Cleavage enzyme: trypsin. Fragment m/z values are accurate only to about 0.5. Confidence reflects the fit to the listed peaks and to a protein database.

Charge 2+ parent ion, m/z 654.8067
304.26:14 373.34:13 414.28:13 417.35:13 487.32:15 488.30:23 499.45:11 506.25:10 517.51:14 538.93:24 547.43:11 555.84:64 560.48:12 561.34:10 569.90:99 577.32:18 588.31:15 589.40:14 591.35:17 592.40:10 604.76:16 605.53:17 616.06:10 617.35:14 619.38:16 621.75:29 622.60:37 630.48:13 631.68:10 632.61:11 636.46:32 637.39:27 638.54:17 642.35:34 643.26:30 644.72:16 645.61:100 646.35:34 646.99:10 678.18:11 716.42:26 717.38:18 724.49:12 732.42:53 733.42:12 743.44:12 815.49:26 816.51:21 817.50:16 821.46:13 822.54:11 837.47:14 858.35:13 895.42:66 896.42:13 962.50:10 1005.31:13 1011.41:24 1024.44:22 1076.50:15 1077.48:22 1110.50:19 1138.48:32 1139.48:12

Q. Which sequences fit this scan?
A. AVNEYDEALER
Assignment confidence: 0.99
Alternatives: none

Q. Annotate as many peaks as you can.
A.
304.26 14 y2+
373.34 13 ?
414.28 13 b4+
417.35 13 y3+
487.32 15 ?
488.30 23 y4+
499.45 11 ?
506.25 10 ?
517.51 14 ?
538.93 24 ?
547.43 11 ?
555.84 64 ?
560.48 12 ?
561.34 10 ?
569.90 99 y9++
577.32 18 b5+
588.31 15 ?
589.40 14 ?
591.35 17 ?
592.40 10 ?
604.76 16 ?
605.53 17 ?
616.06 10 ?
617.35 14 y5+
619.38 16 y10++
621.75 29 ?
622.60 37 ?
630.48 13 ?
631.68 10 ?
632.61 11 ?
636.46 32 ?
637.39 27 ?
638.54 17 ?
642.35 34 ?
643.26 30 ?
644.72 16 ?
645.61 100 p-H2O++
646.35 34 ?
646.99 10 ?
678.18 11 ?
716.42 26 ?
717.38 18 ?
724.49 12 ?
732.42 53 y6+
733.42 12 y6+ 13C
743.44 12 ?
815.49 26 ?
816.51 21 ?
817.50 16 ?
821.46 13 b7+
822.54 11 ?
837.47 14 ?
858.35 13 ?
895.42 66 y7+
896.42 13 y7+ 13C
962.50 10 ?
1005.31 13 ?
1011.41 24 ?
1024.44 22 y8+
1076.50 15 ?
1077.48 22 ?
1110.50 19 ?
1138.48 32 y9+
1139.48 12 y9+ 13C

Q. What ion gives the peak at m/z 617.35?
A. mz=617.35; ion=y5+; description=the last 5 residues (EALER), charge 1+

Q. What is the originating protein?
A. Tetratricopeptide repeat protein 30 (A0A8W8KSU5), residues 398 to 408 (shared; other genes: 2).

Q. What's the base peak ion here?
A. m/z 645.61 is labelled p-H2O++, which refers to the whole peptide after loss of water.

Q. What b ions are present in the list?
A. b4, b5 and b7.